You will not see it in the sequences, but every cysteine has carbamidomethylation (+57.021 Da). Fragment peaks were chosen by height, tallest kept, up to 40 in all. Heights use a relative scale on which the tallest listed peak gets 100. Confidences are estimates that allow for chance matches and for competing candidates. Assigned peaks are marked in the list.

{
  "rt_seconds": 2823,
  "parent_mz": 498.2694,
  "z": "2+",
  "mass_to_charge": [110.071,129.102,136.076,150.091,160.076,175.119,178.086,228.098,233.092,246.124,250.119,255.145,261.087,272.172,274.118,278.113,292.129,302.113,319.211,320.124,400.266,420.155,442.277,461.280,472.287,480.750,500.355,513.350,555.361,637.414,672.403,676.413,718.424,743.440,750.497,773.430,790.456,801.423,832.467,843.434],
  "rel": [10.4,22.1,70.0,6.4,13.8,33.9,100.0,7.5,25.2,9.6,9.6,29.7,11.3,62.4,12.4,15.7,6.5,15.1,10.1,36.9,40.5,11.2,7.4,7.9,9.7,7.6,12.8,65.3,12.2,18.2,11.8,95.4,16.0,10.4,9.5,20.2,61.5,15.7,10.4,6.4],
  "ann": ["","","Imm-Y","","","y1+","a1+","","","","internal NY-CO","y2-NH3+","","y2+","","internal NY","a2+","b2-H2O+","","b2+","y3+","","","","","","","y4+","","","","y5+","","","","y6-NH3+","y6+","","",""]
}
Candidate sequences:
- [Acetyl]-YNYLKPR: 99%
Monoisotopic mass: 994.5236 Da
Matched intensity: 69%
Organism: Homo sapiens
Order not shown by the fragments: none

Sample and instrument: Species sampled: Homo sapiens. Sample conditions: clinical group: histologically normal; time: adult; material: kidney; extract: SDS-PAGE gel protein fractionation; method: gel fractionation, LTQ Orbitrap Elite; fraction: 31. Cleaved with trypsin. Spectra were acquired by HCD fragmentation.